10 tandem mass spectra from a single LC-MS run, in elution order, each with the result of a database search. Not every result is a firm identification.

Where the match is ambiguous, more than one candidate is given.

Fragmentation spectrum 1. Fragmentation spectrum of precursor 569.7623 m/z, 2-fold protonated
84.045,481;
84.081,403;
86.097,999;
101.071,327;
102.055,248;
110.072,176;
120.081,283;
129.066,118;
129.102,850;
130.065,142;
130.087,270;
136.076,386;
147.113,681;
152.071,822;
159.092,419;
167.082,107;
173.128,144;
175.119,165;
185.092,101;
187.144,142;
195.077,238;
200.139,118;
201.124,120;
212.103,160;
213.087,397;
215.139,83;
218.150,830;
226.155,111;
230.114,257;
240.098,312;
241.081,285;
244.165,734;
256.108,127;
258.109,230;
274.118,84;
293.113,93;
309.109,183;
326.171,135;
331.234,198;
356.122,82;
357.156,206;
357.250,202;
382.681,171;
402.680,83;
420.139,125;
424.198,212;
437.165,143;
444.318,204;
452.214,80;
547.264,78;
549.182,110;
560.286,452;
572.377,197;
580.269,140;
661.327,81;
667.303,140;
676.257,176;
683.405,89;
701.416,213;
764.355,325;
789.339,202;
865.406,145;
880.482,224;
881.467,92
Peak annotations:
m/z 147.113: y1 +K
m/z 452.214: y3 +SW(diox)
m/z 580.269: y5 +GA
m/z 667.303: y6 +S
m/z 764.355: y7 +P
m/z 382.681: y7 2+
m/z 865.406: y8 +T
m/z 274.118: b2 +WS
m/z 129.102: y1-H2O
m/z 130.087: y1-NH3
m/z 424.198: y8-H2O 2+
m/z 256.108: b2-H2O
m/z 357.156: b3-H2O
m/z 84.081: imm K-NH3
m/z 159.092: imm W
Proposed peptides:
1. WSTPSGASW(diox)K | good, 85%
Protein match: Peroxisomal bifunctional enzyme (EHHADH, A0AAA9SND8)

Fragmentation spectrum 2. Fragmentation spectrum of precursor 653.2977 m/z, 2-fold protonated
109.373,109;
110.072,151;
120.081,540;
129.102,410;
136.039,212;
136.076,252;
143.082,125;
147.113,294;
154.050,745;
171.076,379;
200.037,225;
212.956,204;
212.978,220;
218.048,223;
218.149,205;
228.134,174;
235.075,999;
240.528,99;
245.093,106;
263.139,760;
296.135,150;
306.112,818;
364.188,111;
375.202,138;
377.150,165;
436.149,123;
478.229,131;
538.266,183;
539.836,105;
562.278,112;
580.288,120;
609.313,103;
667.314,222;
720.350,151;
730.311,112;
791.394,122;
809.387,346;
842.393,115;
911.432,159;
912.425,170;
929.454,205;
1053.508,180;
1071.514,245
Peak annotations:
m/z 263.139: y2 +PF
m/z 364.188: y3 +T
m/z 929.454: y9
m/z 1071.514: y11 +AA
m/z 235.075: b2 +SM(ox)
m/z 306.112: b3 +A
m/z 377.150: b4 +A
m/z 911.432: y9-H2O
m/z 912.425: y9-NH3
m/z 1053.508: y11-H2O
m/z 171.076: b2-CH4SO
m/z 730.311: b8-H2O
m/z 143.082: int. AA
m/z 228.134: int. NL
m/z 296.135: int. GHT
m/z 110.072: imm H
m/z 120.081: imm F
Proposed peptides:
1. SM(ox)AASGNLGHTPF | fair, 75%

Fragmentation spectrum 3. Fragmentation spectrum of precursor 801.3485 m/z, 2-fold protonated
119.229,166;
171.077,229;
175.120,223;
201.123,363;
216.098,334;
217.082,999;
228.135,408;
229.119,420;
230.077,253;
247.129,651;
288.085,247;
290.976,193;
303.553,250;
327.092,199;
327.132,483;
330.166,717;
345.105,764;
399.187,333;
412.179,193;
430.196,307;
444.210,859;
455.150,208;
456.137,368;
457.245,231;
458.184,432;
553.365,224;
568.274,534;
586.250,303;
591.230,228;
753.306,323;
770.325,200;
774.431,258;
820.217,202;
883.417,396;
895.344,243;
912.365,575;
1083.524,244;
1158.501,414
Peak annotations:
m/z 247.129: y2 +LD
m/z 591.230: y6
m/z 1158.501: y11
m/z 217.082: b2 +TD
m/z 330.166: b3 +L
m/z 444.210: b4 +N
m/z 883.417: b8
m/z 229.119: y2-H2O
m/z 753.306: b7-NH3
m/z 230.077: int. GGD
m/z 288.085: int. GDD
m/z 327.132: int. NPD
m/z 345.105: int. GGDD
m/z 568.274: int. PDNLQ
Proposed peptides:
1. TDLNPDNLQGGDDLD | firm, 99%
Protein match: Creatine kinase B-type (CKB, Q5EA61)

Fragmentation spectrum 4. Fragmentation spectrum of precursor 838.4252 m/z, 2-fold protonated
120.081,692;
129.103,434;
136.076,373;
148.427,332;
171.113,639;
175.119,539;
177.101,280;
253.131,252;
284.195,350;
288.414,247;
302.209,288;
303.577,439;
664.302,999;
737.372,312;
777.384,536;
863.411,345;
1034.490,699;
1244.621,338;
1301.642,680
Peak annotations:
m/z 175.119: y1 +R
m/z 664.302: y5
m/z 777.384: y6 +L
m/z 1034.490: y8 +EQ
m/z 1244.621: y10 +PI
m/z 1301.642: y11 +G
m/z 171.113: b2 +VA
m/z 120.081: imm F
m/z 136.076: imm Y
Proposed peptides:
1. VAGFGPIEQLPDYNR | firm, 99%
Protein match: Cytochrome b-c1 complex subunit 1, mitochondrial (UQCRC1, P31800)

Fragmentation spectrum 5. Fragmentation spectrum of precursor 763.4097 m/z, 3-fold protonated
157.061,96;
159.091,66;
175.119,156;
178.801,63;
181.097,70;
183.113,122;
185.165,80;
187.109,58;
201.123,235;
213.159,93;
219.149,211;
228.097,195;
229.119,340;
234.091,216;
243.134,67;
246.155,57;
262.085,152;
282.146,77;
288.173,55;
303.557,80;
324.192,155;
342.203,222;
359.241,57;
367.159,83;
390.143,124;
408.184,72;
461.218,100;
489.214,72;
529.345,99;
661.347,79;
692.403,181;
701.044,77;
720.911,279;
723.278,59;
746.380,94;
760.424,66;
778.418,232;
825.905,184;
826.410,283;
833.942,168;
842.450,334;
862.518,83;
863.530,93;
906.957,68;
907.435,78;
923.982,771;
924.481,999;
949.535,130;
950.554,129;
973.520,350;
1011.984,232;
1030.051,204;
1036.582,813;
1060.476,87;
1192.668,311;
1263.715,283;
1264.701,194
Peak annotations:
m/z 175.119: y1 +R
m/z 720.911: y12 2+
m/z 778.418: y13 2+ +D
m/z 842.450: y14 2+ +Q
m/z 923.982: y15 2+ +Y
m/z 973.520: y16 2+ +V
m/z 1030.051: y17 2+ +L
m/z 229.119: b2 +EV
m/z 342.203: b3 +L
m/z 833.942: y14-NH3 2+
m/z 324.192: b3-H2O
m/z 201.123: a2
m/z 924.481: y15 2+ isotope
Proposed peptides:
1. EVLVYQDQNFVNRPISPIR via the M+1 peak | good, 90%
Protein match: Cytochrome P450 2J2 (LOC530929, E1BFL1)

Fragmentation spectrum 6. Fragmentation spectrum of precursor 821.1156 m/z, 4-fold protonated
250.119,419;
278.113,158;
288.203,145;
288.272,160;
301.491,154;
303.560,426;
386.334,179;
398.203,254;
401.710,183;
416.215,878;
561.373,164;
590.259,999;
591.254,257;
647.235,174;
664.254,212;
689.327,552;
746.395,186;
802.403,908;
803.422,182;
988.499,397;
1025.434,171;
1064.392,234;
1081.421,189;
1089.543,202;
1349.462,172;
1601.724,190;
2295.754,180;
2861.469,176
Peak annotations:
m/z 416.215: y4
m/z 590.259: y5 +C(pam)
m/z 689.327: y6 +V
m/z 802.403: y7 +L
m/z 401.710: y7 2+
m/z 988.499: y9 +SV
m/z 1089.543: y10 +T
m/z 278.113: b2 +NY
m/z 664.254: b6
m/z 1081.421: b10
m/z 398.203: y4-H2O
m/z 647.235: b6-NH3
m/z 1064.392: b10-NH3
m/z 250.119: a2
Proposed peptides:
1. NYDGDVQSDSVAQGYGSLGM(ox)MTSVLVC(pam)PDGK via the M+1 peak | tentative, 50%
2. NYDGDVQSDSVAQGYGSLGMM(ox)TSVLVC(pam)PDGK via the M+1 peak | tentative, 40%
Protein match: Isocitrate dehydrogenase [NADP] cytoplasmic (IDH1, Q9XSG3)

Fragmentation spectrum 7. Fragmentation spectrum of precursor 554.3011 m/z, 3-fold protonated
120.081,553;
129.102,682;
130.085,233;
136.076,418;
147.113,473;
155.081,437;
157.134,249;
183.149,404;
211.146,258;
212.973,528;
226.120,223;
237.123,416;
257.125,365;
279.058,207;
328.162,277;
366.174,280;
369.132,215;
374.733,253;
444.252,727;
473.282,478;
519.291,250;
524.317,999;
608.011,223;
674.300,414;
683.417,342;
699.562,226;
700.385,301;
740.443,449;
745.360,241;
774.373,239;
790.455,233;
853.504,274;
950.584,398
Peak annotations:
m/z 473.282: y4
m/z 683.417: y6 +PI
m/z 740.443: y7 +G
m/z 950.584: y9 +PL
m/z 524.317: y10 2+ +P
m/z 257.125: b3 +AGQ
m/z 328.162: b4 +A
m/z 519.291: int. PGPPLG
Proposed peptides:
1. AGQAMPGPPLGPILGQR via the M+1 peak | good, 90%
Protein match: Large ribosomal subunit protein uL11m (MRPL11, Q2YDI0)

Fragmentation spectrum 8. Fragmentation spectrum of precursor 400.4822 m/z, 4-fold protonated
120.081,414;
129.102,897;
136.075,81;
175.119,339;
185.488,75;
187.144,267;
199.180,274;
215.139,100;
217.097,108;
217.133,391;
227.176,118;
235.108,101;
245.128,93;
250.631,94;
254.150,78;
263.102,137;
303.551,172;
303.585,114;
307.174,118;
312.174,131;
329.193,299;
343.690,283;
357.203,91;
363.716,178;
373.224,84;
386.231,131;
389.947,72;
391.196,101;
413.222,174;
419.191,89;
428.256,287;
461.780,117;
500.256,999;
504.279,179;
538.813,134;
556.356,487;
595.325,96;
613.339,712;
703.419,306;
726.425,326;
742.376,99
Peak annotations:
m/z 175.119: y1 +R
m/z 312.174: y2 +H
m/z 413.222: y3 +T
m/z 500.256: y4 +S
m/z 250.631: y4 2+
m/z 613.339: y5 +L
m/z 307.174: y5 2+
m/z 726.425: y6 +L
m/z 363.716: y6 2+
m/z 504.279: b4
m/z 595.325: y5-H2O
m/z 461.780: y8-H2O 2+
m/z 538.813: y10-H2O 2+
m/z 742.376: b7-NH3
m/z 187.144: int. TL-CO
m/z 199.180: int. LL-CO
m/z 215.139: int. TL
m/z 227.176: int. LL
m/z 235.108: int. FD-CO
m/z 263.102: int. FD
m/z 391.196: int. KFD
m/z 120.081: imm F
Proposed peptides:
1. IKFDPGTLLLSTHR via the M+1 peak | firm, 99%
Protein match: Vacuolar protein-sorting-associated protein 36 (VPS36, A5PK00)

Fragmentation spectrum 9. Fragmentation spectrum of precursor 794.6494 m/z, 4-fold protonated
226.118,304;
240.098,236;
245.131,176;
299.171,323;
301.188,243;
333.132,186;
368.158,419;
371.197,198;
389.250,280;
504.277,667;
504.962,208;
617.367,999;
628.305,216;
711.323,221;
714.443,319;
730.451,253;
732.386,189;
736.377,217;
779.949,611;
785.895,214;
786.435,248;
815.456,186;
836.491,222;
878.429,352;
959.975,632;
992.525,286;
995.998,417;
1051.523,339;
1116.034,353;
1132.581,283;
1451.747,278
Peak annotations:
m/z 389.250: y3 +LTR
m/z 504.277: y4 +D
m/z 617.367: y5 +L
m/z 730.451: y6 +L
m/z 992.525: y8 +DF
m/z 995.998: y17 2+
m/z 785.895: y13-NH3 2+
m/z 1051.523: y18-NH3 2+
m/z 240.098: b2-H2O
m/z 368.158: b3-H2O
Proposed peptides:
1. EQQLQSTLQQAQGFHSEIEDFLLDLTR via the M+1 peak | tentative, 60%

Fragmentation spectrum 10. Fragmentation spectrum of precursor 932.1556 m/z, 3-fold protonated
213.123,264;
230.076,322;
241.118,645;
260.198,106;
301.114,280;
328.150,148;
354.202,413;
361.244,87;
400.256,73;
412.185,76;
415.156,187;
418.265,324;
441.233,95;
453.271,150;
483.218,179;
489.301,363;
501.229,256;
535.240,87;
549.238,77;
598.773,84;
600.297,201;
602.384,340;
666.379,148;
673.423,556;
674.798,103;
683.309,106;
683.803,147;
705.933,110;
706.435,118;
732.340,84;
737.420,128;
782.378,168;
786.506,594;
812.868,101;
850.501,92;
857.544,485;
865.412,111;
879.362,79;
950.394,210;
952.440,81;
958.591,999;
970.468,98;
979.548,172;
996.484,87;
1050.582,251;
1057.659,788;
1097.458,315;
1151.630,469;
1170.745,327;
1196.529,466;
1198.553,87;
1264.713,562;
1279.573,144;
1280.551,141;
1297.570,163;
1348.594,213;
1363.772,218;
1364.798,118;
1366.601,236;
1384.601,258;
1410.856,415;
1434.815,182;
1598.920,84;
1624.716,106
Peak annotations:
m/z 260.198: y2 +LK
m/z 361.244: y3 +T
m/z 418.265: y4 +G
m/z 489.301: y5 +A
m/z 602.384: y6 +I
m/z 673.423: y7 +A
m/z 786.506: y8 +L
m/z 857.544: y9 +A
m/z 958.591: y10 +T
m/z 1057.659: y11 +V
m/z 1170.745: y12 +I
m/z 1410.856: y14 +PE(me)
m/z 705.933: y14 2+
m/z 1598.920: y16 +TS
m/z 230.076: b2 +ND
m/z 301.114: b3 +A
m/z 415.156: b4 +N
m/z 879.362: b8
m/z 950.394: b9 +A
m/z 1097.458: b10 +F
m/z 549.238: b10 2+
m/z 1196.529: b11 +V
m/z 598.773: b11 2+
m/z 1297.570: b12 +T
m/z 1384.601: b13 +S
m/z 1624.716: b15 +PE(me)
m/z 812.868: b15 2+
m/z 400.256: y4-H2O
m/z 1279.573: b12-H2O
m/z 1280.551: b12-NH3
m/z 1366.601: b13-H2O
m/z 683.803: b13-H2O 2+
m/z 213.123: int. PE(me)-CO
m/z 241.118: int. PE(me)
m/z 328.150: int. PET
m/z 354.202: int. PE(me)I
m/z 412.185: int. ANPE
m/z 441.233: int. SPE(me)I
m/z 453.271: int. PE(me)IV
m/z 683.309: int. PETHAF
m/z 706.435: y14 2+ isotope
Proposed peptides:
1. NDANPETHAFVTSPE(me)IVTALAIAGTLK | good, 90%
Protein match: Aconitate hydratase, mitochondrial (ACO2, P20004)

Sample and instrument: The sample is from Bos taurus. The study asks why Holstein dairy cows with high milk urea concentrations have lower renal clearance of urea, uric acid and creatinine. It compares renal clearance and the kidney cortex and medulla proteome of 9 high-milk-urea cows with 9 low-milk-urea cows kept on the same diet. The proteins underwent trypsin digestion. Analysis was carried out on Q Exactive HF.